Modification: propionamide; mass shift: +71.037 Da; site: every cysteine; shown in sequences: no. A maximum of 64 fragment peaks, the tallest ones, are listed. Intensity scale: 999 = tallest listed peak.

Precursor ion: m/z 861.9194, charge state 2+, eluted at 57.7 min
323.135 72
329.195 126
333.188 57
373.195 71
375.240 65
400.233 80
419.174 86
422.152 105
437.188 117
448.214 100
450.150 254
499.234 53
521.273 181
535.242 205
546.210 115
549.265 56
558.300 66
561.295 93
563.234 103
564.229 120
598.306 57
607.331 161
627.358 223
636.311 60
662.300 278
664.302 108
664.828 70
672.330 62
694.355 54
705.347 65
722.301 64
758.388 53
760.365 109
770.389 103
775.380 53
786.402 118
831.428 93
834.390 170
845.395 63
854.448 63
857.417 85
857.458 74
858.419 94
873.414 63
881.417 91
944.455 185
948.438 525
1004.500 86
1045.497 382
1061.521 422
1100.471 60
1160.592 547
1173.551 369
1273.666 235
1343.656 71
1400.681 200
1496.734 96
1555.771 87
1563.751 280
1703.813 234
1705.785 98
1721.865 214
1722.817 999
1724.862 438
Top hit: NMGM(ox)IVINEGSLDGTR
Probability: 65%
Also possible: NM(ox)GMIVINEGSLDGTR, 35%
Same sequence; the site is what is uncertain.
Source protein: Phospholipid-transporting ATPase IA (ATP8A1, Q9Y2Q0); Residues: 705-720; Taxon: Homo sapiens; Neutral mass: 1721.824 Da
Annotated peaks, taking the likeliest candidate: 333.188 (y3) | 422.152 (a4) | 448.214 (y4) | 450.150 (b4) | 499.234 (b5-64) | 546.210 (b5-17) | 561.295 (y5) | 563.234 (b5) | 662.300 (b6) | 705.347 (y7) | 775.380 (b7) | 834.390 (y8) | 948.438 (y9) | 1061.521 (y10) | 1160.592 (y11) | 1273.666 (y12) | 1722.817 (p)

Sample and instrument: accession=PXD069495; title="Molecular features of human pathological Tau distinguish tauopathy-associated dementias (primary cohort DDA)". The sample under study is from Homo sapiens. The sample: material: cerebral cortex; clinical group: Alzheimer disease; extract: sarkosyl-insoluble fraction. Digestion of the proteins employed trypsin. Note that the instrument was timsTOF Pro.